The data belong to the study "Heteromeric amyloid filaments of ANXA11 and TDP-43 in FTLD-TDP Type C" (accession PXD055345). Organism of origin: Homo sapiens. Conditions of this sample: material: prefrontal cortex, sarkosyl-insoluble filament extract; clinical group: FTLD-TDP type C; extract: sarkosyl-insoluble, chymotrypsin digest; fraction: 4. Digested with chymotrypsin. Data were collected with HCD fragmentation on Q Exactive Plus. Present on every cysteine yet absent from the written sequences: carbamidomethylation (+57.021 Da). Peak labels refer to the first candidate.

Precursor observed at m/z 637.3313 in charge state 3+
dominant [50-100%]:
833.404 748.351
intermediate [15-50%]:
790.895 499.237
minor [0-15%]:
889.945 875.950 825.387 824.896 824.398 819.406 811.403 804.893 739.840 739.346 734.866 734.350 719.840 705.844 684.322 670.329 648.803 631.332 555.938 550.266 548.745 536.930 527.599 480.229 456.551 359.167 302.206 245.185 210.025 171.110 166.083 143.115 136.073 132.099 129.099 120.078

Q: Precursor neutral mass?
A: Mass (neutral) 1908.972 Da, computed as (m/z − 1.00728) × 3.

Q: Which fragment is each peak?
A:
* 245.185 = y2
* 302.206 = y3
* 359.167 = b3
* 548.745 = b10^2
* 648.803 = b12^2
* 684.322 = b13^2
* 719.840 = b14^2
* 748.351 = b15^2
* 804.893 = b16^2
* 833.404 = b17^2
* 889.945 = b18^2
* 739.346 = b15-18^2
* 739.840 = b15-17^2
* 824.398 = b17-18^2
* 824.896 = b17-17^2
* 631.332 = prec-18^3

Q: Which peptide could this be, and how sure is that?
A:
1. SRDSQGHGRDLSAAGIGLL - 0.99